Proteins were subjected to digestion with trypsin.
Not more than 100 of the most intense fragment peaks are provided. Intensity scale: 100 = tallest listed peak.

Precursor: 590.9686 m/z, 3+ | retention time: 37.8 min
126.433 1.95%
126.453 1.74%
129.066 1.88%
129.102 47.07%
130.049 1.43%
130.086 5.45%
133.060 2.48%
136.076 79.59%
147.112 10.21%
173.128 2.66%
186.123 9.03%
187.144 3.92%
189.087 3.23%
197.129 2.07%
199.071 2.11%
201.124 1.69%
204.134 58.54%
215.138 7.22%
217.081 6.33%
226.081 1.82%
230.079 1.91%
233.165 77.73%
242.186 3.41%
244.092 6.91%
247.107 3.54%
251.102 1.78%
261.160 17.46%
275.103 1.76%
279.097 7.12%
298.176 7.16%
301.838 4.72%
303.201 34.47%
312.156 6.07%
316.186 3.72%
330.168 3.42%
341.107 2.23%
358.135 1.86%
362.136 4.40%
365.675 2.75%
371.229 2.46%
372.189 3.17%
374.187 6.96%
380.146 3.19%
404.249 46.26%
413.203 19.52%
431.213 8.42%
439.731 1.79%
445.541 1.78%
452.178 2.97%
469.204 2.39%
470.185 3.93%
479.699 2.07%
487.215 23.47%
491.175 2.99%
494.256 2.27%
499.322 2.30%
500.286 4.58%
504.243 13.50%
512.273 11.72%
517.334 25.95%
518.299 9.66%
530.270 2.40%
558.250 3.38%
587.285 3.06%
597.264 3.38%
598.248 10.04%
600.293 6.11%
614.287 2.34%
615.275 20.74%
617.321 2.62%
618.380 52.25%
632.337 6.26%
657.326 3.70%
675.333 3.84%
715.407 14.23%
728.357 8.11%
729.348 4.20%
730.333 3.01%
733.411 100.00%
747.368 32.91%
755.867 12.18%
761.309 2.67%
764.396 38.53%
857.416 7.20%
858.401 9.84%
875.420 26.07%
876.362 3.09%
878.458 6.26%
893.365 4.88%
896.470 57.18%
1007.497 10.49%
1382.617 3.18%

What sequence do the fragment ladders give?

The neutral mass is 1769.884 Da for the 3+ precursor at m/z 590.9686.

y series, read from the C-terminus, beginning at water plus a proton (19.018):
y1 147.112: +128.094 = K
y2 204.134: +57.022 = G
y3 303.201: +99.067 = V
y4 404.249: +101.048 = T
y5 517.334: +113.085 = L/I
y6 618.380: +101.046 = T
y7 733.411: +115.031 = D
y8 896.470: +163.059 = Y
Intact peptide (MH+) less the final y ion: 874.42 = an unread stretch

b series, N-terminal residue first, counted from a proton (1.007):
b2 261.160: +260.153 = a gap that fits F + L/I (order open)
b4 518.299: +257.139 = a gap that fits E + K, or R + T (order open)
b5 632.337: +114.038 = N
b6 747.368: +115.031 = D
b7 875.420: +128.052 = Q

These steps get as far as [gap 260.153][gap 257.139]NDQYDTLTVGK, leaving the gaps open. L is written for L/I.

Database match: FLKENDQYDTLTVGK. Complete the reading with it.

260.153 = FL (calculated 260.152)
257.139 = KE (calculated 257.138)
Peptide mass: 1769.884 Da (calculated).

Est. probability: 99%
Matched peaks: y_7 733.411; immonium Y 136.076; a_2 233.165; y_2 204.134; y_8 896.470; y_6 618.380; y_1-H2O 129.102; y_4 404.249; y_3 303.201; b_6 747.368; b_7 875.420; y_5 517.334; int KEND 487.215; b_2 261.160; y_7-H2O 715.407; y_13^2 755.867; y_9-NH3 1007.497; y_1 147.112; b_7-NH3 858.401; b_4 518.299; b_3-H2O^2 186.123; int DTLT 431.213; int TL 215.138; b_7-H2O 857.416; int TLT-H2O 298.176; int YD 279.097; b_6^2 374.187; int EN 244.092; int DT 217.081; b_5 632.337; y_8-H2O 878.458; y_1-NH3 130.086; b_4-H2O 500.286; int YDT-H2O 362.136; b_6-H2O 729.348; int TL-CO 187.144; int TLT 316.186; int LK 242.186; int DT-CO 189.087; int YDT 380.146; int KEN 372.189; b_6-NH3 730.333; b_6-NH3^2 365.675; int TV-CO 173.128; int LKE 371.229; y_5-H2O 499.322; int DT-H2O 199.071; int TL-H2O 197.129; int ND 230.079; int NDQ 358.135; int EN-H2O 226.081; y_8-H2O^2 439.731; int YD-CO 251.102; int TV 201.124